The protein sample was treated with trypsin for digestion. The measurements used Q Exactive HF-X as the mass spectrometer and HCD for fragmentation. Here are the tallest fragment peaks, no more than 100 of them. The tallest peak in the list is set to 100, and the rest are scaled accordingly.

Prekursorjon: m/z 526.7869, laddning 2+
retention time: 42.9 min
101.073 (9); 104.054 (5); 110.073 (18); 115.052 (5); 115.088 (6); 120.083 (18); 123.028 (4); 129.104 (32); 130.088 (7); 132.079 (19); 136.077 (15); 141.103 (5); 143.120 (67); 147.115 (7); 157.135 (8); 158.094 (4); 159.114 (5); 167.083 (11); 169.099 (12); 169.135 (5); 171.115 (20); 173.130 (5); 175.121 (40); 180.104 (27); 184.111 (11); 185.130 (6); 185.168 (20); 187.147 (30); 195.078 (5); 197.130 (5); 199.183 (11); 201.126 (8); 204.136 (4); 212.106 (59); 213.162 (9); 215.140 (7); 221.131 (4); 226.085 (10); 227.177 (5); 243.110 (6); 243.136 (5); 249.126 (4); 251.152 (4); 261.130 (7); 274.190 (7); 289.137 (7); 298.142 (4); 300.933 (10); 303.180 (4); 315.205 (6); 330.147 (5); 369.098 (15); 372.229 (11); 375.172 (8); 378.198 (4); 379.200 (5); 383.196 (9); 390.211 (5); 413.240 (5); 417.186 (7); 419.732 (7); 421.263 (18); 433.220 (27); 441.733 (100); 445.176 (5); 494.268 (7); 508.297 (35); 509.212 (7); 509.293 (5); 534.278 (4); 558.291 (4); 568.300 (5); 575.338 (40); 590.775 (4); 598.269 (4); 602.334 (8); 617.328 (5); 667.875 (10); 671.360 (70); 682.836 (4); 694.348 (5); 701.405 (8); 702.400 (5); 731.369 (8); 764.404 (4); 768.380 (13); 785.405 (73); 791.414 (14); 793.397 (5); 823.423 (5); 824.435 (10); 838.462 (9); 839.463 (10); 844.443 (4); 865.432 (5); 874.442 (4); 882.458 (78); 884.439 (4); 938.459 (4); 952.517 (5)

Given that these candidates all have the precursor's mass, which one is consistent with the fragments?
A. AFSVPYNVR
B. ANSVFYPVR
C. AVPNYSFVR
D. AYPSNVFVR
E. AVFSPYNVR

Choice C (AVPNYSFVR).

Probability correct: 99%
Peak annotations: y1 = 175.121, y2 = 274.190, y3 = 421.263, y4 = 508.297, y5 = 671.360, y6 = 785.405, y7 = 882.458, y7 2+ = 441.733, b2 = 171.115, y1-NH3 = 158.094, y6-NH3 = 768.380, y7-NH3 = 865.432, y7-NH3 2+ = 433.220, a2 = 143.120, int. VP-CO = 169.135, int. PN-CO = 184.111, int. VP = 197.130, int. PN = 212.106, int. PNY = 375.172, F immonium = 120.083, Y immonium = 136.077